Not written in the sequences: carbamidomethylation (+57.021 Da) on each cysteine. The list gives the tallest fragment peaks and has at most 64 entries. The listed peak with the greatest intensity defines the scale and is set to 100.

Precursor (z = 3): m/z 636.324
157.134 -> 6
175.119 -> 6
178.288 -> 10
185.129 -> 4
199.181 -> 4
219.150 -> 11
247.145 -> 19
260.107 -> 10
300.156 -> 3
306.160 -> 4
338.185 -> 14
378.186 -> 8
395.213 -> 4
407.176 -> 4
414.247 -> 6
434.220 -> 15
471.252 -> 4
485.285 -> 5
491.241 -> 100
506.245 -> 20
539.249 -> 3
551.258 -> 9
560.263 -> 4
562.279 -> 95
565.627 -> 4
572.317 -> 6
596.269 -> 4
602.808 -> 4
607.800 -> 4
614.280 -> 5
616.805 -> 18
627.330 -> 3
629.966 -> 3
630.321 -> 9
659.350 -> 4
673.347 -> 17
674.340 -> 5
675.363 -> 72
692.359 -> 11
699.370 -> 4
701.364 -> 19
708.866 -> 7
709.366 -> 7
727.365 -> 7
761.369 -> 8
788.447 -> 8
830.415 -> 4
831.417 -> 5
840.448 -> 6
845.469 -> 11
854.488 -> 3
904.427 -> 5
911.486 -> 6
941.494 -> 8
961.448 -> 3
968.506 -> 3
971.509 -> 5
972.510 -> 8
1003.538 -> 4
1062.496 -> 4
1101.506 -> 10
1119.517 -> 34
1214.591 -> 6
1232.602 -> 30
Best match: VFMQPASE[Methyl]GTGIIAGGAMR - probable, 90%
PTMs: methylation on E8 | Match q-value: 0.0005 | Source protein: Small ribosomal subunit protein uS5 (rpsE, P0A7W3) | Location: 94-112 | Protein's organism: Escherichia coli
Peak annotations: 491.241 -> y5 | 562.279 -> y6 | 675.363 -> y7 | 1119.517 -> b11 | 1232.602 -> b12 | 506.245 -> b4 | 247.145 -> b2 | 701.364 -> y15++ | 434.220 -> y4 | 338.185 -> y7++ | 219.150 -> a2 | 692.359 -> y15-H2O++ | 845.469 -> y9 | 260.107 -> int. MQ | 1101.506 -> b11-H2O | 630.321 -> precursor-H2O+++ | 378.186 -> b3 | 788.447 -> y8 | 761.369 -> b7 | 157.134 -> int. IA-CO | 1214.591 -> b12-H2O | 175.119 -> y1 | 904.427 -> b8 | 674.340 -> b6 | 1003.538 -> y11 | 407.176 -> int. FMQ | 185.129 -> int. IA | 1062.496 -> b10 | 306.160 -> y2 | 961.448 -> b9

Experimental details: Sampled organism(s): Escherichia coli. Whole-cell cross-linking of E. coli, RpoB pull-down, digestion, peptide size-exclusion chromatography fractionation; LC-MS/MS on Orbitrap Fusion Lumos. Recorded for this sample: fraction: peptide SEC fraction 9. Enzyme used for proteolysis: trypsin. Fragment spectra were generated by HCD and measured on Orbitrap Fusion Lumos.